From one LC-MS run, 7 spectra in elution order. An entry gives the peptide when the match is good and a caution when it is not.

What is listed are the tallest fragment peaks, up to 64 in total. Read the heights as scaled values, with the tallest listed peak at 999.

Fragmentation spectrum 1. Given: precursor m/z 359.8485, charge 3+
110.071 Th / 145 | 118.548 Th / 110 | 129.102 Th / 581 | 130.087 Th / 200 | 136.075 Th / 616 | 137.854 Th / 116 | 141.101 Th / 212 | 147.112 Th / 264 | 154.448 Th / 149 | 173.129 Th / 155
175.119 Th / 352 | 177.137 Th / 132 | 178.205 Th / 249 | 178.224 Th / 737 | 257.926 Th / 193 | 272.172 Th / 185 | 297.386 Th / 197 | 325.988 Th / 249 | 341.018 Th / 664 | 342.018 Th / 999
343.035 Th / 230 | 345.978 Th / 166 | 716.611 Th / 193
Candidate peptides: not identified

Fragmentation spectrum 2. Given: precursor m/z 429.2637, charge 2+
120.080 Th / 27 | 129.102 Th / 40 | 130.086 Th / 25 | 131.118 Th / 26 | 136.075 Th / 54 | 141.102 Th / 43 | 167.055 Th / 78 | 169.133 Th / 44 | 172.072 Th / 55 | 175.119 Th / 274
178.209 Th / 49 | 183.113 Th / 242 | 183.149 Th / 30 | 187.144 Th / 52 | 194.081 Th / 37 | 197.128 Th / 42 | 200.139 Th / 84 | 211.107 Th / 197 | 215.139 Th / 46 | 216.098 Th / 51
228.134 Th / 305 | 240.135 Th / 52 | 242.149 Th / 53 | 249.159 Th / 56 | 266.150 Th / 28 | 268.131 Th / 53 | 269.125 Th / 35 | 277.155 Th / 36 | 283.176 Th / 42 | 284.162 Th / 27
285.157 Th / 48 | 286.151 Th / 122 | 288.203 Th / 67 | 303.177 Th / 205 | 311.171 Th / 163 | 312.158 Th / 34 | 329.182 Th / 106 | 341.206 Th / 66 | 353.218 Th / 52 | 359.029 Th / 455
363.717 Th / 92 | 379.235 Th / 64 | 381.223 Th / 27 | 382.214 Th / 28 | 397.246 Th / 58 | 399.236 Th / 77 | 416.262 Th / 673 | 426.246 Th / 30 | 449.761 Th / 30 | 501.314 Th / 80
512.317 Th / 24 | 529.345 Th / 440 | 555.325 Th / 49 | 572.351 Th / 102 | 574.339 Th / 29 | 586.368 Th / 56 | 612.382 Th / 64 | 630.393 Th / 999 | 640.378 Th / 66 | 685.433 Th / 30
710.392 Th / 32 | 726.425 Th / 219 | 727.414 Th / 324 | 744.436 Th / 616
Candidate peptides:
  LNTLLQR, 0.95
Formula: C37H68N12O11 | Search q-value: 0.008 | Order not shown by the fragments: none
Peak assignments:
y1	175.12
internal TL-CO	187.14
internal TL-H2O	197.13
a2	200.14
b2-NH3	211.11
internal TL	215.14
internal NT	216.10
b2	228.13
internal LQ	242.15
y2-NH3	286.15
y2	303.18
b3-H2O	311.17
b3-NH3	312.16
b3	329.18
y6-H2O²⁺	363.72
y3-NH3	399.24
y3	416.26
y4-NH3	512.32
y4	529.35
y5-H2O	612.38
y5	630.39
y6-H2O	726.43
y6-NH3	727.41
y6	744.44
Probable co-eluting peptide: GNLANVIR [z=2] - b2 172.07, b3 285.16, y2 288.20, y4 501.31, y5 572.35, y6 685.43

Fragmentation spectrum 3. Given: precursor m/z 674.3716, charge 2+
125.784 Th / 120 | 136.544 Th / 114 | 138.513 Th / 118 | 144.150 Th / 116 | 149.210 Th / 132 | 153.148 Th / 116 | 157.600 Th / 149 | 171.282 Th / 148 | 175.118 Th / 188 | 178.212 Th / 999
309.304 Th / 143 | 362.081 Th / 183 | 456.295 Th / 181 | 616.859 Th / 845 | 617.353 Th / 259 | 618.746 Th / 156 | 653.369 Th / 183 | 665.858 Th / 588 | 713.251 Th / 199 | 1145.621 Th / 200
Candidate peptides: unknown

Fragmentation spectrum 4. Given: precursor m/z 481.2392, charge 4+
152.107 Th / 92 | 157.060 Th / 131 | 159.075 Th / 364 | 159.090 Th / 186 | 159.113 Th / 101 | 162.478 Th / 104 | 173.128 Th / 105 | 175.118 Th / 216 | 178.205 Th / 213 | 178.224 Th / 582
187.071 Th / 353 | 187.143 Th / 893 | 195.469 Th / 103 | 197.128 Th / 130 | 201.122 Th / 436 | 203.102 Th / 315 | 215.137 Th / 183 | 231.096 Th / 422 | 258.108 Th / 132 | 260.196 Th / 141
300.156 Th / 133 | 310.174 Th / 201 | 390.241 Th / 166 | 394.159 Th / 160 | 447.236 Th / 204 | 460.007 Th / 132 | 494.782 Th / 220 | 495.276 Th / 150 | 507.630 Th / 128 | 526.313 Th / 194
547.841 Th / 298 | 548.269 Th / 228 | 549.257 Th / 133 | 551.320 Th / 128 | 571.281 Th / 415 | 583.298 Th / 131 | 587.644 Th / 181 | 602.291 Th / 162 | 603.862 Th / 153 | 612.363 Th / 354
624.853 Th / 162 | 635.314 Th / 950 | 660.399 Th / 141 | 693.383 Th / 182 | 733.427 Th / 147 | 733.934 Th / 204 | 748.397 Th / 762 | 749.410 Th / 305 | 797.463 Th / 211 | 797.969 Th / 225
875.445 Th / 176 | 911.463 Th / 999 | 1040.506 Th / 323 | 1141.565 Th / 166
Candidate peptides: unknown

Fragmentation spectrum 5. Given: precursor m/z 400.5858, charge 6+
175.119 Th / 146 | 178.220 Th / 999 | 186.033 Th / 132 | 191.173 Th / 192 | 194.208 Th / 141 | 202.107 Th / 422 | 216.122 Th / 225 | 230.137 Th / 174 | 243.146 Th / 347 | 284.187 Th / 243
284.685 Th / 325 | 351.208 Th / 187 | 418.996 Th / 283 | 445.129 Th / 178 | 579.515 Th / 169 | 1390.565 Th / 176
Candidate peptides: no reliable match

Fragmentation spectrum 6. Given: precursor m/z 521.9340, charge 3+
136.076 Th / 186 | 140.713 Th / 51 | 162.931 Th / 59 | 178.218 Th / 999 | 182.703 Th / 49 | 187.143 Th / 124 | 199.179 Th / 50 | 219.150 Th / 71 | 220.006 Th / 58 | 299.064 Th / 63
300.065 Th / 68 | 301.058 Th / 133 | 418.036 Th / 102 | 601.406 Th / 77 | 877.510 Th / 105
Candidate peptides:
  YFSSMAEFLK[GG]VK, 0.55
  YFSSMAEFLKVK[GG], 0.05
  something else, 0.40
Peak assignments, taking the likeliest candidate:
immonium Y	136.08
y4	601.41
y6	877.51

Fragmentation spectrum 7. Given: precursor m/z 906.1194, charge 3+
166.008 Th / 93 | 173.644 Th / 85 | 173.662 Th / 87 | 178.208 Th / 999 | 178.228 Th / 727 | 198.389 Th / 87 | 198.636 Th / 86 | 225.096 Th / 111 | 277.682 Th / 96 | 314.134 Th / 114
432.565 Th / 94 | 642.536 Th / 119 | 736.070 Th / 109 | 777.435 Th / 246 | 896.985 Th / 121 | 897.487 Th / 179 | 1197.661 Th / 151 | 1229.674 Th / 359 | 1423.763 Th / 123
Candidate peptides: unassigned

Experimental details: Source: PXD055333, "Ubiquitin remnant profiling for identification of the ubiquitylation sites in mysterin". Taxon: Homo sapiens. Experimental condition: strain: HEK293T; material: cells; genotype: mysterin RZ finger mutant (H4509A) overexpression; extract: K-ε-GG ubiquitin remnant peptide enrichment. Digestion enzyme: trypsin. The measurements used Orbitrap Fusion Lumos as the mass spectrometer and HCD for fragmentation.